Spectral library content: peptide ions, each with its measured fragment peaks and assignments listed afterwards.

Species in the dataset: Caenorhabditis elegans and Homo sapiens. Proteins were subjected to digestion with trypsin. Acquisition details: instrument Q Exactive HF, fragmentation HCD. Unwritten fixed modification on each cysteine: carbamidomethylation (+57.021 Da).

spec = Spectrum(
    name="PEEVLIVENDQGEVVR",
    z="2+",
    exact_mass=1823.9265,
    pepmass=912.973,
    peakList=[
    (129.103, 189),
    (130.087, 99),
    (136.077, 169),
    (147.113, 214),
    (159.092, 85),
    (173.129, 102),
    (175.120, 267, "y1+"),
    (183.113, 90),
    (185.132, 57),
    (187.145, 131),
    (197.130, 101),
    (199.108, 283, "a2+"),
    (200.139, 79),
    (201.088, 65),
    (201.124, 160, "internal EV-CO"),
    (207.114, 68),
    (213.161, 93, "internal VL"),
    (215.140, 110),
    (226.084, 65, "internal EN-H2O"),
    (226.118, 65),
    (227.102, 568, "b2+"),
    (229.118, 127, "internal EV"),
    (235.108, 118),
    (244.091, 69, "internal EN"),
    (246.158, 71),
    (259.096, 66),
    (260.198, 72),
    (276.154, 74),
    (298.177, 103),
    (302.710, 110),
    (327.170, 82),
    (334.175, 93),
    (340.152, 94),
    (356.146, 999, "b3+"),
    (356.191, 94),
    (358.166, 70),
    (373.257, 75, "y3+"),
    (427.219, 221, "a4+"),
    (455.214, 666, "b4+"),
    (524.448, 76),
    (532.626, 67),
    (540.306, 329, "a5+"),
    (568.295, 402, "b5+"),
    (681.384, 137, "b6+"),
    (687.378, 303, "y6+"),
    (762.896, 110),
    (819.250, 66),
    (916.443, 220, "y8+"),
    (1045.489, 483, "y9+"),
    (1127.515, 76),
    (1144.561, 873, "y10+"),
    (1257.645, 685, "y11+"),
    (1370.729, 497, "y12+"),
    (1469.799, 140, "y13+"),
    (1598.838, 147, "y14+")
]
)
Assignment confidence: very strong

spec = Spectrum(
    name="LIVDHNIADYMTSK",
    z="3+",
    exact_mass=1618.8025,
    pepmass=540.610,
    peakList=[
    (120.081, 472),
    (129.103, 340, "y1-H2O+"),
    (130.065, 77),
    (130.087, 233, "y1-NH3+"),
    (136.076, 471, "imm. Y"),
    (141.102, 58),
    (143.118, 85),
    (147.113, 339, "y1+"),
    (157.133, 107),
    (159.092, 68),
    (159.113, 70),
    (169.097, 156),
    (169.134, 79),
    (171.113, 55),
    (172.116, 118),
    (173.128, 69),
    (175.119, 170),
    (185.129, 277),
    (187.108, 75),
    (191.085, 126),
    (199.181, 999, "a2+"),
    (201.123, 105),
    (207.113, 136),
    (215.139, 71),
    (216.134, 69, "y2-H2O+"),
    (217.137, 458),
    (227.176, 244, "b2+"),
    (234.145, 227, "y2+"),
    (243.095, 169),
    (243.134, 55),
    (245.132, 121),
    (248.160, 55),
    (252.110, 123),
    (253.093, 182),
    (282.180, 85),
    (285.135, 62),
    (322.188, 174),
    (334.150, 56),
    (335.192, 266, "y3+"),
    (352.162, 185, "internal VDH"),
    (356.179, 444),
    (367.136, 70, "internal DHN"),
    (409.292, 108),
    (427.216, 63),
    (427.303, 226),
    (466.207, 162, "internal VDHN"),
    (551.284, 58),
    (579.287, 111),
    (590.277, 180, "y10++"),
    (599.325, 75),
    (618.346, 71),
    (629.300, 150, "y5+"),
    (670.366, 168),
    (689.390, 91),
    (692.377, 86, "b6+"),
    (697.327, 91, "y12++"),
    (744.323, 100, "y6+"),
    (783.452, 151),
    (815.362, 169, "y7+"),
    (836.453, 171),
    (896.536, 65),
    (928.436, 147, "y8+"),
    (1042.491, 115, "y9+"),
    (1064.629, 84)
]
)
Assignment confidence: very strong